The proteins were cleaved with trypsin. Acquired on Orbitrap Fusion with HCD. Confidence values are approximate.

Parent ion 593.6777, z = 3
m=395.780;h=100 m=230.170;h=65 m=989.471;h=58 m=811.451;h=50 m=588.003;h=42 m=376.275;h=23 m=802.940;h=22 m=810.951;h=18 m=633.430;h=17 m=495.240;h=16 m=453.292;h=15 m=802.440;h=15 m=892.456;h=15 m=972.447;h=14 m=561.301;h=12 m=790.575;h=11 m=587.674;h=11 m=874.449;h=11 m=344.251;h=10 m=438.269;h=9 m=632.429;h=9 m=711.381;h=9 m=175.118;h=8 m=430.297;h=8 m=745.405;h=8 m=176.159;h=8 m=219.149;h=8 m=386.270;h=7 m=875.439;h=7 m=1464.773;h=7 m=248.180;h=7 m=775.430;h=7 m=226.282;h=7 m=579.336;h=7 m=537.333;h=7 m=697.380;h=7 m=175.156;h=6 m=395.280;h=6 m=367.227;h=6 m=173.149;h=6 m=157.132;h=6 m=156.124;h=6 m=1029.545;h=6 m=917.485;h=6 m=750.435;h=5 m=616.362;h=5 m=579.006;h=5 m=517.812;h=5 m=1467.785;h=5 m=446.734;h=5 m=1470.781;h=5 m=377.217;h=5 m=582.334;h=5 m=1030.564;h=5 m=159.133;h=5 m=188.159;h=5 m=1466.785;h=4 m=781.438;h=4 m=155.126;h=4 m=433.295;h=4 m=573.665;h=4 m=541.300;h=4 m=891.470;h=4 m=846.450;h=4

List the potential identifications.
1. [+229.1629]-RTEEEN[+0.9840]GK[+229.1629]K[+229.1629] 98%

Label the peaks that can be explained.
{"y1": 376.28, "y3++": 395.78, "y4++": 453.29, "y5++": 517.81, "y6++": 582.33, "y8++": 697.38, "b1": 386.27, "b3": 616.36, "b4": 745.41, "b5": 874.45, "b6": 989.47, "b6++": 495.24, "b6-NH3": 972.45, "a5": 846.45, "precursor-H2O+++": 587.67, "precursor-NH3+++": 588.00, "whole tag": 230.17}